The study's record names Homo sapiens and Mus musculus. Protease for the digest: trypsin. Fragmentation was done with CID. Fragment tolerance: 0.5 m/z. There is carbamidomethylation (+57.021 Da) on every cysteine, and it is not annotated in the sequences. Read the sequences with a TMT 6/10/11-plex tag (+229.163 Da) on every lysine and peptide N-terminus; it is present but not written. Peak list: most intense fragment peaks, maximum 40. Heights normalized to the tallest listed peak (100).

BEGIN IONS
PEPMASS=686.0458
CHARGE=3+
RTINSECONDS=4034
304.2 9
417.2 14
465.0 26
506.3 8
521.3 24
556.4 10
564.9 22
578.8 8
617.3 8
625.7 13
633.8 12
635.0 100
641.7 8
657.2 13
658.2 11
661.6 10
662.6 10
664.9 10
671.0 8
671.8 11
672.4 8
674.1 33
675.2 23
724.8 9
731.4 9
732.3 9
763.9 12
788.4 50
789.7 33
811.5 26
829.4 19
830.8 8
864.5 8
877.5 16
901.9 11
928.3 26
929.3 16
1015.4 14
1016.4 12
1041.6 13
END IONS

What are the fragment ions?
| m/z | ion |
|---|---|
| 304.2 | y2 +ER |
| 417.2 | y3 +I |
| 617.3 | y5 +SL |
| 731.4 | y6 +N |
| 788.4 | y7 +G |
| 1015.4 | y9 +NL |
| 564.9 | y10++ +I |
| 657.2 | b4 |
| 829.4 | b6 +DG |
| 928.3 | b7 +V |
| 1041.6 | b8 +I |
| 521.3 | b8++ |
| 635.0 | b10++ +NL |
| 763.9 | b13++ +GNS |
| 877.5 | b15++ +LI |
| 811.5 | b14-H2O++ or b6-H2O |
| 929.3 | b7 isotope |

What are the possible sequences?
AEQVDGVINLGNSLIER
Chance of being right: 0.99

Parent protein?
Spectrin alpha chain, erythrocytic 1 (Spta1, P08032, Mus musculus), residues 1550 to 1566.

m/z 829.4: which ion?
Ion: b6. m/z: 829.4. Corresponds to the first 6 residues (AEQVDG), charge 1+.